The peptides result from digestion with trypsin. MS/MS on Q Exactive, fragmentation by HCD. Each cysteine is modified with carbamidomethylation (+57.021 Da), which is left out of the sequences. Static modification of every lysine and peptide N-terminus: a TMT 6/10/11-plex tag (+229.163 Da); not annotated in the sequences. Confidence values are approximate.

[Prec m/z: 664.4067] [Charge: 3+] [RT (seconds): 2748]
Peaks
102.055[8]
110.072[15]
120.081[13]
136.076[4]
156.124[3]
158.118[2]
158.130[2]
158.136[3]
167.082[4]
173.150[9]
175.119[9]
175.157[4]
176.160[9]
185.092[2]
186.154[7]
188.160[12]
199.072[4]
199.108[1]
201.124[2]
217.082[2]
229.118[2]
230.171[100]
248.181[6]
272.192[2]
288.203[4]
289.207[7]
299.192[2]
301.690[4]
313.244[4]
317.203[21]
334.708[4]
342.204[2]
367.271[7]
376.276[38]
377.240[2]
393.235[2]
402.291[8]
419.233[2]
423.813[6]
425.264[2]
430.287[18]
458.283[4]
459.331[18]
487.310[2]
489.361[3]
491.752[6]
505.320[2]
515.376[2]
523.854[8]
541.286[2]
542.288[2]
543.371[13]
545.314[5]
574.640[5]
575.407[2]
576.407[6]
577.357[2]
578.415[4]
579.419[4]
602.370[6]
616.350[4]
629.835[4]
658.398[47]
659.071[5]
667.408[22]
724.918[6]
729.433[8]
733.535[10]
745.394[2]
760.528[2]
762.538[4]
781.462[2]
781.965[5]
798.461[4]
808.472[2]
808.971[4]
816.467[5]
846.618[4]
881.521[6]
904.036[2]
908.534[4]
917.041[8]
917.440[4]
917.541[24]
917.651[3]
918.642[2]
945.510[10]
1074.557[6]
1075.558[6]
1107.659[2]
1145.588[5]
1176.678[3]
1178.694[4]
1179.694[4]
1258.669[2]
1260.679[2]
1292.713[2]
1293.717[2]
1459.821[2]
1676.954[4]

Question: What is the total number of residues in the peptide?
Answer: The peptide has 12 residues.

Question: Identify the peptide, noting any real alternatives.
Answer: SLLDASEEAIKK, probability 99%

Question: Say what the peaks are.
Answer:
  376.276 y1
  733.535 y2
  367.271 y2(2+)
  846.618 y3
  423.813 y3(2+)
  917.651 y4
  459.331 y4(2+)
  523.854 y5(2+)
  667.408 y8(2+)
  724.918 y9(2+)
  781.462 y10(2+)
  317.203 b1
  430.287 b2
  543.371 b3
  658.398 b4
  729.433 b5
  816.467 b6
  945.510 b7
  1074.557 b8
  1145.588 b9
  1258.669 b10
  808.472 b11(2+)
  798.461 b6-H2O
  289.207 a1
  402.291 a2
  515.376 a3
  199.072 internal SE-H2O
  201.124 internal LD-CO
  217.082 internal SE
  229.118 internal LD
  342.204 internal LLD
  102.055 E immonium
  230.171 whole tag
  1075.558 b8 13C

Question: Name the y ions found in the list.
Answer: y1, y2, y3, y4, y5, y8, y9 and y10.